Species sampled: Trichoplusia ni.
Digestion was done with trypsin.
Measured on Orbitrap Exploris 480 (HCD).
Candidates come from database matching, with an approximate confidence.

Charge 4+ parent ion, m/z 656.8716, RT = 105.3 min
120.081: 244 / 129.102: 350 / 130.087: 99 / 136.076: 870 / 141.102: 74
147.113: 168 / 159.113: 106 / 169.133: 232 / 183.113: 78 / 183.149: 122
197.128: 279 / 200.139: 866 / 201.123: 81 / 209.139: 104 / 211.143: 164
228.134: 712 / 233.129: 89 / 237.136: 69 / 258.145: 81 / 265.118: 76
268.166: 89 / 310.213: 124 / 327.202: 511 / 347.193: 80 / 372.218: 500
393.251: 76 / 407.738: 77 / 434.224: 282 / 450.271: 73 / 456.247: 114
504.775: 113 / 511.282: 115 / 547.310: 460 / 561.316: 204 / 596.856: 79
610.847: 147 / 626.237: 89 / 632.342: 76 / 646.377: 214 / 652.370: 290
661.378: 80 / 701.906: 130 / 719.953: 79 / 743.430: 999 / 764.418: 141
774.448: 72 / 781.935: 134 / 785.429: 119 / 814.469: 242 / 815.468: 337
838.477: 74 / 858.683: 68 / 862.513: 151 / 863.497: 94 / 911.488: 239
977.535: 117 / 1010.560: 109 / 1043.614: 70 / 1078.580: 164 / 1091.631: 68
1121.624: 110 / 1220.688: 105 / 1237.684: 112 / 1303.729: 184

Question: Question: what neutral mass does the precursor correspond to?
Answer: 2623.457 Da. Working: subtract the proton mass 1.00728 from the m/z, then multiply by 4.

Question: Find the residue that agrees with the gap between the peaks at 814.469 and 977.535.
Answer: Between the peaks lies a gap of 163.066, matching tyrosine (Y), for which the residue mass is 163.063.

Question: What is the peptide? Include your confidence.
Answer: NLVPYPRIHFPLVTYAPVISAEK, 99%

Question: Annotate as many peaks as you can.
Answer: 120.081 [immonium F]; 129.102 [y1-H2O]; 130.087 [y1-NH3]; 136.076 [immonium Y]; 147.113 [y1]; 169.133 [internal-VP-CO]; 183.113 [internal-VT-H2O]; 183.149 [internal-PL-CO]; 197.128 [internal-VP]; 200.139 [a2]; 201.123 [internal-VT]; 211.143 [internal-PL]; 228.134 [b2]; 258.145 [y2-H2O]; 265.118 [internal-TY]; 268.166 [internal-APV]; 310.213 [internal-LVP]; 327.202 [b3]; 347.193 [y3]; 372.218 [y7²⁺]; 407.738 [y8²⁺]; 434.224 [y4]; 547.310 [y5]; 646.377 [y6]; 652.370 [prec-H2O⁴⁺]; 743.430 [y7]; 764.418 [internal-PYPRIH]; 814.469 [y8]; 815.468 [b14-H2O²⁺]; 977.535 [y9]; 1078.580 [y10]; 1237.684 [b10]

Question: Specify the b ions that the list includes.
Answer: b2, b3 and b10.

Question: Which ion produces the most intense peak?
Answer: Ion: y7. m/z: 743.430. Corresponds to the last 7 residues (PVISAEK), charge 1+.